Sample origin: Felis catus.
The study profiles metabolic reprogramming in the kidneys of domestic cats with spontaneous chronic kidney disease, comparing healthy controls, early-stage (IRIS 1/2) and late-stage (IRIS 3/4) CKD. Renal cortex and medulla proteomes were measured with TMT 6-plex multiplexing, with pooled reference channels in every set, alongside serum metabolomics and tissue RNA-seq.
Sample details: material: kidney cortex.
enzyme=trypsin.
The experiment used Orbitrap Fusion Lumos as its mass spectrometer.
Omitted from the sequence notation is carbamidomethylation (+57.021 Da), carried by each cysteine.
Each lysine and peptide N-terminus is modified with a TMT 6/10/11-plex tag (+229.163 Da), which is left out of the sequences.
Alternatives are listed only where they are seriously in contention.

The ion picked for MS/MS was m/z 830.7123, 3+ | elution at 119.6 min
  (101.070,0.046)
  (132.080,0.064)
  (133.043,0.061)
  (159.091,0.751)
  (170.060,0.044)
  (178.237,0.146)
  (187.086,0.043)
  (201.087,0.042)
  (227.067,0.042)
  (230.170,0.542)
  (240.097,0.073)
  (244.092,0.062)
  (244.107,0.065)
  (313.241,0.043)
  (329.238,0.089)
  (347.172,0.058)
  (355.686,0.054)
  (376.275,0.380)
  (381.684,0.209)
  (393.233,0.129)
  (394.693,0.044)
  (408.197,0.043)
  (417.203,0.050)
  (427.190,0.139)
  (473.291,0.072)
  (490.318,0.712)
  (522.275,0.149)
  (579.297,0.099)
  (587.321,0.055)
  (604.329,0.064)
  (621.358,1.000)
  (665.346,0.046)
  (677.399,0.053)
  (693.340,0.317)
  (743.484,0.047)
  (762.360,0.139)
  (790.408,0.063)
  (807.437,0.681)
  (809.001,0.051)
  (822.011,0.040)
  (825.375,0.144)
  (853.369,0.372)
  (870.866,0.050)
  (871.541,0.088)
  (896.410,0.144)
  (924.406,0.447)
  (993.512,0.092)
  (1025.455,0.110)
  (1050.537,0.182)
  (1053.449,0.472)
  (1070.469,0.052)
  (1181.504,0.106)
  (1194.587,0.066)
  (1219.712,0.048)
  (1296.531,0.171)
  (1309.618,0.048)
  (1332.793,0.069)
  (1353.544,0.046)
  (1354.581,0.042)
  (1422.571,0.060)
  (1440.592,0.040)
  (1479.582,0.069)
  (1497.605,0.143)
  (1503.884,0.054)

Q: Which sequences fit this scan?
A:
1. YEGNCAEQDGSGWWMNK | 99%

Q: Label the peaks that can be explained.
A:
101.070  immonium Q
133.043  immonium C(cam)
159.091  immonium W
201.087  internal AE
230.170  whole tag
244.092  internal QD
244.107  internal GW
376.275  y1
393.233  b1
473.291  y2-NH3
490.318  y2
522.275  b2
579.297  b3
604.329  y3-NH3
621.358  y3
665.346  a4
693.340  b4
790.408  y4-NH3
807.437  y4
825.375  a5
853.369  b5
896.410  a6
924.406  b6
993.512  y5
1025.455  a7
1050.537  y6
1053.449  b7
1181.504  b8
1194.587  y8
1296.531  b9
1309.618  y9
1353.544  b10
1422.571  b11-H2O
1440.592  b11
1497.605  b12

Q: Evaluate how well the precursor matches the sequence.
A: The m/z should be 830.7121 in theory, so the error is +0.2 ppm.

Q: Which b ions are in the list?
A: b1, b2, b3, b4, b5, b6, b7, b8, b9, b10, b11 and b12.

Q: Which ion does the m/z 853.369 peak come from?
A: Identity of m/z 853.369: b5 - the first 5 residues (YEGNC), charge 1+.

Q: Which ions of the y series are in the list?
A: y1, y2, y3, y4, y5, y6, y8 and y9.